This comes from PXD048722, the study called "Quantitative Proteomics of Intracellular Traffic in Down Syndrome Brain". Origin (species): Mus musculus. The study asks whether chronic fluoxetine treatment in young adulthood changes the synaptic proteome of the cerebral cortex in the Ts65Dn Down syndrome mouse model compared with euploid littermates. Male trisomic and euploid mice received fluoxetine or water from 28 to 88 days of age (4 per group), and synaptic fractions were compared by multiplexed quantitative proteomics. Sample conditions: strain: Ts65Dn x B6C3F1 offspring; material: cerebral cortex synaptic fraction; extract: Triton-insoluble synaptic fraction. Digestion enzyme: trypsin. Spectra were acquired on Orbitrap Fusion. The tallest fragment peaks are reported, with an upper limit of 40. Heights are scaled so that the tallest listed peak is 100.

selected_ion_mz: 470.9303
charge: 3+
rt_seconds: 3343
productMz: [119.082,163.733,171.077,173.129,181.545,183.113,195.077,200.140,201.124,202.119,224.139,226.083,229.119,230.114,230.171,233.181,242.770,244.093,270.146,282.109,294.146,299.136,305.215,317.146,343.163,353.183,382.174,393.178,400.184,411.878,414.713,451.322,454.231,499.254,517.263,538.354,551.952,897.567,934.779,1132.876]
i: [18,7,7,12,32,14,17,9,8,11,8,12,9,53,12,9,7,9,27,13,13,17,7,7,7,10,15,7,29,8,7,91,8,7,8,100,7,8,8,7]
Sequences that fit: {"TQSTVENLSK(+304.21)": "99%"}
PTMs: a TMTpro tag on K10; Precursor error: +0.3 ppm; Intensity explained: 60%; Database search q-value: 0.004; Order not shown by the fragments: T1-Q2, T4-V5, E6-L8
Peak identities: 173.129 internal TV-CO; 183.113 internal TV-H2O; 201.124 internal TV; 202.119 a2; 226.083 internal EN-H2O; 229.119 internal VE; 230.114 b2; 244.093 internal EN; 299.136 b3-H2O; 305.215 intact tag; 317.146 b3; 343.163 internal VEN; 400.184 b4-H2O; 451.322 y1; 499.254 b5-H2O; 517.263 b5; 538.354 y2